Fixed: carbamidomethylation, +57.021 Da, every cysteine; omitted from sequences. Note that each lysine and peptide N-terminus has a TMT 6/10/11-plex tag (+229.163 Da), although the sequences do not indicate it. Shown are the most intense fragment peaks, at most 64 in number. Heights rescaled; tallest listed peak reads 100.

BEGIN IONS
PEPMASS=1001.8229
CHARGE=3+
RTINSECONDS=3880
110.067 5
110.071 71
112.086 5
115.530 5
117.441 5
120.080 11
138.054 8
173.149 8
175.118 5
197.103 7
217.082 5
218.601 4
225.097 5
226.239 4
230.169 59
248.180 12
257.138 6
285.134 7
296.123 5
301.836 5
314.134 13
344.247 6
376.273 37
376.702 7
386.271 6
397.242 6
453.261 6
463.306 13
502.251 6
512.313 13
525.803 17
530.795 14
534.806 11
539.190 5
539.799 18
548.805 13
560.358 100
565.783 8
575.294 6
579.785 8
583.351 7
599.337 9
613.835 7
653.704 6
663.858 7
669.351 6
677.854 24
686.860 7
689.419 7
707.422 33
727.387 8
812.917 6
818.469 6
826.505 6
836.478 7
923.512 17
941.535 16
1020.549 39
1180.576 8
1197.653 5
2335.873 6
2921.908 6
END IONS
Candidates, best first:
1. RGS(ph)AVATSHFEVGNTCPSEFPSK (confidence 0.45)
2. RGSAVATS(ph)HFEVGNTCPSEFPSK (confidence 0.35)
3. RGSAVAT(ph)SHFEVGNTCPSEFPSK (confidence 0.20)
The site of the modification is ambiguous.
Taxon: Homo sapiens; Measured neutral mass: 3002.447 Da
Assignments, taking the likeliest candidate: 560.36 y3 | 110.07 immonium H | 230.17 cleaved tag | 1020.55 y7 | 376.27 y1 | 707.42 y4 | 677.85 b11-H3PO4^2 | 539.80 b9-H3PO4^2 | 923.51 y6 | 941.54 b8-H3PO4 | 314.13 internal PSE | 512.31 b3-H3PO4 | 463.31 y2 | 120.08 immonium F | 727.39 b12-H3PO4^2 | 1180.58 y8 | 579.79 b9-H2O^2 | 197.10 internal SH-CO | 689.42 y4-H2O | 836.48 y5 | 285.13 internal HF | 583.35 b4-H3PO4 | 386.27 b1 | 257.14 internal HF-CO | 812.92 b14-H3PO4^2 | 818.47 y5-H2O | 112.09 immonium R-NH3 | 296.12 internal PSE-H2O | 225.10 internal SH | 217.08 internal SE

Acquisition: Taxonomy: Homo sapiens. Protease for the digest: trypsin. Instrument used: Q Exactive.